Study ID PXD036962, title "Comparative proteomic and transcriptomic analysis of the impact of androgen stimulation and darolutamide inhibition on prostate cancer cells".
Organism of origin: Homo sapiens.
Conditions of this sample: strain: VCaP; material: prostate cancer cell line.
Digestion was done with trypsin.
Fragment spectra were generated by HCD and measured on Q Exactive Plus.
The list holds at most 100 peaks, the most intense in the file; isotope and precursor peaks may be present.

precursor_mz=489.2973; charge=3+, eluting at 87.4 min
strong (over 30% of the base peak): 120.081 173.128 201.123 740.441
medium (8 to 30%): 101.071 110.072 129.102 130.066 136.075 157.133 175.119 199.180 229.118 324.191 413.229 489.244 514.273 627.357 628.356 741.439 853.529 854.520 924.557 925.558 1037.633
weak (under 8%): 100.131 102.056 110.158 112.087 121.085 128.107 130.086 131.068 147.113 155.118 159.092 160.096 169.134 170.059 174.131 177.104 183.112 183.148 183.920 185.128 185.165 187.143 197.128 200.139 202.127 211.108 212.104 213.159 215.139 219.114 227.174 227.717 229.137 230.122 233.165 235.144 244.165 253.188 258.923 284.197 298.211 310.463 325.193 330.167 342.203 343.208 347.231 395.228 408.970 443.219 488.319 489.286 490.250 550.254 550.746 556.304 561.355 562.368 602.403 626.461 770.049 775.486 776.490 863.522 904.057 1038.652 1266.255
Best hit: TVEVLALILTHTR (confidence 99%)
Formula: C66H116N18O19
Cleavages seen: 10 of 12
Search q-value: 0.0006
Organism: Homo sapiens
Measured neutral mass: 1464.870 Da
Interpreted peaks: 102.06 is immonium E, 110.07 is immonium H, 112.09 is immonium R-17, 157.13 is internal-LA-28, 173.13 is a2, 174.13 is a2 iso1, 175.12 is y1, 183.11 is b2-18, 185.13 is internal-LA, 185.17 is internal-VL-28, 187.14 is internal-LT-28, 197.13 is internal-LT-18, 199.18 is internal-LI-28, 201.12 is b2, 202.13 is b2 iso1, 211.11 is internal-VE-18, 213.16 is internal-VL, 215.14 is internal-LT, 227.17 is internal-LI, 229.12 is internal-VE, 230.12 is internal-VE iso1, 284.20 is internal-VLA, 298.21 is internal-LAL, 324.19 is internal-EVL-18, 325.19 is internal-EVL-18 iso1, 330.17 is b3, 342.20 is internal-EVL, 413.23 is y3, 514.27 is y4, 627.36 is y5, 628.36 is y5 iso1, 740.44 is y6, 741.44 is y6 iso1, 853.53 is y7, 924.56 is y8, 925.56 is y8 iso1, 1037.63 is y9